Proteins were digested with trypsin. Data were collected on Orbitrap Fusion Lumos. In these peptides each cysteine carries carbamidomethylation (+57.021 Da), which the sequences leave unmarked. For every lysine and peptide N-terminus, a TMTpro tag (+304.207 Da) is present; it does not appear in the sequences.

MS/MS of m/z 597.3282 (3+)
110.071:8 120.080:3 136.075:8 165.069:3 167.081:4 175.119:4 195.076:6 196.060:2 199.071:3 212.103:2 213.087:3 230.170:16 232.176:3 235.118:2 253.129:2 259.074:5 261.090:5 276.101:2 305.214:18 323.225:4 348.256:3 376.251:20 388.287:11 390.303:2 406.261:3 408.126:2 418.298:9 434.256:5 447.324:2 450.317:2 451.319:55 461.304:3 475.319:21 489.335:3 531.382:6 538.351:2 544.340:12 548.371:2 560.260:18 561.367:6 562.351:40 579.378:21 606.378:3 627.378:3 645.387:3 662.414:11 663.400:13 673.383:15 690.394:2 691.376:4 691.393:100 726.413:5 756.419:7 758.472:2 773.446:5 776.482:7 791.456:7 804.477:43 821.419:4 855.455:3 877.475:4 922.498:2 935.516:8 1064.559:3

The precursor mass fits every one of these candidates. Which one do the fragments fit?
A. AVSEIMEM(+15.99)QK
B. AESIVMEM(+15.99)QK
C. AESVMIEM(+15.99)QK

A

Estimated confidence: 99%
Ions assigned:
internal ME: 261.090
internal M(+15.99)Q: 276.101
tag ion: 305.214
a1: 348.256
b1: 376.251
internal MEM(+15.99): 408.126
a2: 447.324
y1: 451.319
b2: 475.319
b3-H2O: 544.340
y2-H2O: 561.367
b3: 562.351
y2: 579.378
y3-CH4SO: 662.414
a4: 663.400
b4-H2O: 673.383
b4: 691.393
y3: 726.413
a5: 776.482
y4-CH4SO: 791.456
b5: 804.477
y4: 855.455
y5-CH4SO: 922.498
b6: 935.516
b7: 1064.559